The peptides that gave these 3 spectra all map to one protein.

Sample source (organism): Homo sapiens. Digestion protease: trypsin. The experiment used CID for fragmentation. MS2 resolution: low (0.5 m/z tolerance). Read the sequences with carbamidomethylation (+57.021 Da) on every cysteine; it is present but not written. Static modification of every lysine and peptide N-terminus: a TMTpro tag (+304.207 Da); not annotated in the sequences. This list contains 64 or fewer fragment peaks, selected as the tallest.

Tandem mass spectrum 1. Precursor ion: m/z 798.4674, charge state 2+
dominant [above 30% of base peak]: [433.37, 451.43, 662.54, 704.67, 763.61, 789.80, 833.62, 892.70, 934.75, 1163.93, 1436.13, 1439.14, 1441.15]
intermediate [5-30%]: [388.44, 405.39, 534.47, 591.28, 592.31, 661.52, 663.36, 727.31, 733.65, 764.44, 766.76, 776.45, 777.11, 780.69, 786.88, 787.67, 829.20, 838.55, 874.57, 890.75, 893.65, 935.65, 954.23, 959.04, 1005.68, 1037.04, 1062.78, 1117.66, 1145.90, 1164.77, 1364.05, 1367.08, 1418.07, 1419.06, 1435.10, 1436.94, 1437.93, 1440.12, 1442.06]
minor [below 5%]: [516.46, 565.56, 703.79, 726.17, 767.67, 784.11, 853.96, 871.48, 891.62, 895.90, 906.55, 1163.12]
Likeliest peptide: QTGIETPNK
ID confidence: firm
Not ruled out: none
Peaks accounted for: 451.43 is y1 | 565.56 is y2 | 662.54 is y3 | 763.61 is y4 | 892.70 is y5 | 1005.68 is y6 | 1062.78 is y7 | 1163.93 is y8 | 433.37 is b1 | 534.47 is b2 | 704.67 is b4 | 833.62 is b5 | 934.75 is b6 | 874.57 is y5-18 | 516.46 is b2-18 | 405.39 is a1 | 1145.90 is b8 or y8-18 | 789.80 is p-18^2+ | 663.36 is y3 iso1 | 764.44 is y4 iso1 | 893.65 is y5 iso1 | 935.65 is b6 iso1 | 1164.77 is y8 iso1

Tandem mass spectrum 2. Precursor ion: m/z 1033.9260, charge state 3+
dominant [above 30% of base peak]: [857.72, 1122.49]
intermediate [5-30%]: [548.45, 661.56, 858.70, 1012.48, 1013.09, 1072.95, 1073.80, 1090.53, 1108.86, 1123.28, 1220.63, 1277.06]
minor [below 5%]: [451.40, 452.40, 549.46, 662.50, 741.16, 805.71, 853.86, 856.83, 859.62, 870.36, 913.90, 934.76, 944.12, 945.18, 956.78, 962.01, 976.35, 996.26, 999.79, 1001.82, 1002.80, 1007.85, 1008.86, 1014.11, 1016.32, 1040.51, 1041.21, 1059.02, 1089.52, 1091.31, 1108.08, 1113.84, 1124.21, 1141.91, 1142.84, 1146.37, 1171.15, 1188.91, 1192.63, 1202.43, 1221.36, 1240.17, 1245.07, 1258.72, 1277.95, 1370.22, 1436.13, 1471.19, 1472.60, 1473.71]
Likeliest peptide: FVASKPLEEEEM[Oxidation]EVPVLPK
ID confidence: firm
Not ruled out: none
Peaks accounted for: 451.40 is y1 | 548.45 is y2 | 661.56 is y3 | 857.72 is y5 | 1141.91 is b5 | 741.16 is b8^2+ | 805.71 is b9^2+ | 870.36 is b10^2+ | 934.76 is b11^2+ | 1072.95 is b13^2+ | 1122.49 is b14^2+ | 1220.63 is b16^2+ | 1277.06 is b17^2+ | 549.46 is y2 iso1 | 662.50 is y3 iso1 | 858.70 is y5 iso1 | 1142.84 is b5 iso1

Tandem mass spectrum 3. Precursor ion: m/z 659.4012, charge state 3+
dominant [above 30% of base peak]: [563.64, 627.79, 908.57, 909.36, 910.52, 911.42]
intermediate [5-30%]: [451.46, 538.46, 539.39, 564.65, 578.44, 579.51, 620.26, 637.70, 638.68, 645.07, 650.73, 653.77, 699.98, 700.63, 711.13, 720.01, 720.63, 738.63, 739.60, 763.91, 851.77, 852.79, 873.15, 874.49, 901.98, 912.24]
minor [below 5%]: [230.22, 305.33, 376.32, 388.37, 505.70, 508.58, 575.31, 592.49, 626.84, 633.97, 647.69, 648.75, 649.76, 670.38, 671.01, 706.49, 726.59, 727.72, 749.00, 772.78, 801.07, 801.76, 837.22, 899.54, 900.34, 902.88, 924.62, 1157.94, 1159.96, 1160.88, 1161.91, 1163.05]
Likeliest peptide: ASDKDITVSK
ID confidence: firm
Not ruled out: none
Peaks accounted for: 451.46 is y1 | 538.46 is y2 | 637.70 is y3 | 738.63 is y4 | 851.77 is y5 | 699.98 is y7^2+ | 801.07 is y9^2+ | 376.32 is b1 | 578.44 is b3 | 563.64 is b5^2+ | 620.26 is b6^2+ | 720.01 is b8^2+ | 763.91 is b9^2+ | 653.77 is p-18^3+ | 539.39 is y2 iso1 | 579.51 is b3 iso1 | 739.60 is y4 iso1 | 852.79 is y5 iso1

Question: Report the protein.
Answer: Nuclear pore complex protein Nup153 (NUP153, P49790).

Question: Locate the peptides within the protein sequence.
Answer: ASDKDITVSK (191-200), FVASKPLEEEEMEVPVLPK (456-474), QTGIETPNK (694-702).

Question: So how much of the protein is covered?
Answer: A total of 38 of 1475 residues (3%).